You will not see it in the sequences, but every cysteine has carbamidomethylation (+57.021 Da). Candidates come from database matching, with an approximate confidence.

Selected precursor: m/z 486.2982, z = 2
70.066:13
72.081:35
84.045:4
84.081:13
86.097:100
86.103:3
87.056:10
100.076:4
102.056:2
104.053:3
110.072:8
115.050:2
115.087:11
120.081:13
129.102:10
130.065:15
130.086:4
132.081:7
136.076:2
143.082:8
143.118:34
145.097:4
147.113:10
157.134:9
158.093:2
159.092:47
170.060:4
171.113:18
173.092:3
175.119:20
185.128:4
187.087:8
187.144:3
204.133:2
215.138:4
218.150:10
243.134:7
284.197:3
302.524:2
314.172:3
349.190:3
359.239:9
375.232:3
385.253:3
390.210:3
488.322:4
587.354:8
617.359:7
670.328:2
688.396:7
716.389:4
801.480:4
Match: AVLAELVTR
Match confidence: firm
Modifications: none
Calculated monoisotopic mass: 970.5811 Da
Intensity explained: 52%
Cleavages seen: 6 of 8
Assigned peaks:
ion	m/z
y1	175.119
y3	375.232
y4	488.322
y5	617.359
y6	688.396
y7	801.480
b2	171.113
b3	284.197
y1-NH3	158.093
a2	143.118
int. LA-CO	157.134
int. LA	185.128
int. EL-CO	215.138
int. EL	243.134
int. LAE	314.172
immonium V	72.081
immonium E-H2O	84.045
immonium L/I	86.097
immonium E	102.056

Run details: The sample is from Microbacterium sp. LEw-1055. Shotgun proteomics of the bacterium Microbacterium lemovicicum Viu22 exposed to 10 µM uranyl nitrate versus an untreated control, sampled at 30 min, 4 h and 24 h. Proteins were identified against a database derived from the strain's complete genome. The sample: strain: Viu22. Enzymatic digestion was performed using trypsin. The spectra were recorded on Q Exactive HF.